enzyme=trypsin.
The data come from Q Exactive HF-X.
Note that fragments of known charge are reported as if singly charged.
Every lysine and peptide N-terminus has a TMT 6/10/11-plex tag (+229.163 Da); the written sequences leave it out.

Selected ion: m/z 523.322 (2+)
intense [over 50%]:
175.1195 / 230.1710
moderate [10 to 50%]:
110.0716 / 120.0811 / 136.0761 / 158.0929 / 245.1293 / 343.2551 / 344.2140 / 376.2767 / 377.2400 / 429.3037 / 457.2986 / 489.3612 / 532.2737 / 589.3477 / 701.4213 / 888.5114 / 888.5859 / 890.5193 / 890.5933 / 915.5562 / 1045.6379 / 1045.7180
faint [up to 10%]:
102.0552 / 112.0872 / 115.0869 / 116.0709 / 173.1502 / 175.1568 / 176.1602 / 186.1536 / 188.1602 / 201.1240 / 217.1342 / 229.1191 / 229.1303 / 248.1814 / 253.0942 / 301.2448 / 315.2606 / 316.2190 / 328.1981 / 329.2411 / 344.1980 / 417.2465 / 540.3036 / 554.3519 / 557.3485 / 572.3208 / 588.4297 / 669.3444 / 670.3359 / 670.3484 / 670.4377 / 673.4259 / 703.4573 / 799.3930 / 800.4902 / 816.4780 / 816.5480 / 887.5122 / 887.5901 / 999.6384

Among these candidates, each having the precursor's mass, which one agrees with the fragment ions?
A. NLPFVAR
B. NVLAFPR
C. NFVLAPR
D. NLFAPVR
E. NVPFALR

Choice A, NLPFVAR. Matched b and y ions per candidate: 7 for A, 2 for B, 2 for C, 4 for D and 2 for E.

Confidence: 95%
Assignments: 112.0872: immonium R-17, 120.0811: immonium F, 158.0929: y1-17, 175.1195: y1, 229.1303: y2-17, 230.1710: whole tag, 316.2190: a1, 328.1981: y3-17, 344.1980: internal-PFV, 344.2140: b1, 429.3037: a2, 457.2986: b2, 554.3519: b3, 572.3208: y5-17, 589.3477: y5, 673.4259: a4, 701.4213: b4, 800.4902: b5, 1045.6379: p